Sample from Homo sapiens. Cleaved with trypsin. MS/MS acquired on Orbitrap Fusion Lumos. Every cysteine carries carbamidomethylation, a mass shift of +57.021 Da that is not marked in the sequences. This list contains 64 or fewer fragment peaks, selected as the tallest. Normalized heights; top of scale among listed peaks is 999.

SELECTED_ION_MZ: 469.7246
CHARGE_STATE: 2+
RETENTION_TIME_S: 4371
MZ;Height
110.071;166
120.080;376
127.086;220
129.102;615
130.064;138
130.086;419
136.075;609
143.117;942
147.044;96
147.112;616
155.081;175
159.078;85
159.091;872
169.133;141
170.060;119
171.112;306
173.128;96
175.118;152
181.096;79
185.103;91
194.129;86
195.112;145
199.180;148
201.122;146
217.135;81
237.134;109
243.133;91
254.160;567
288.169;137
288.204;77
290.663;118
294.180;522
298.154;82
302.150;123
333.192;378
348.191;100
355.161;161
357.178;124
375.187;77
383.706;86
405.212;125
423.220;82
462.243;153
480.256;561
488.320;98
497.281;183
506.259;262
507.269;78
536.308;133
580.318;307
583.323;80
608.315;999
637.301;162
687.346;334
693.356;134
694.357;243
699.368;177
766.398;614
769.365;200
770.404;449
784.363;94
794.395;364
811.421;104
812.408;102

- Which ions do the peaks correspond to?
  * 120.080 = imm(F)
* 127.086 = a2
* 129.102 = y1-H2O
* 130.086 = y1-NH3
* 147.112 = y1
* 155.081 = b2
* 294.180 = y2
* 302.150 = b3
* 506.259 = y4
* 637.301 = y5
* 784.363 = y6

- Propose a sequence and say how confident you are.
  GPFMPDFK 99%

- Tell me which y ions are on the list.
  y1, y2, y4, y5 and y6.

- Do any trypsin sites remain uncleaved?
  No missed sites.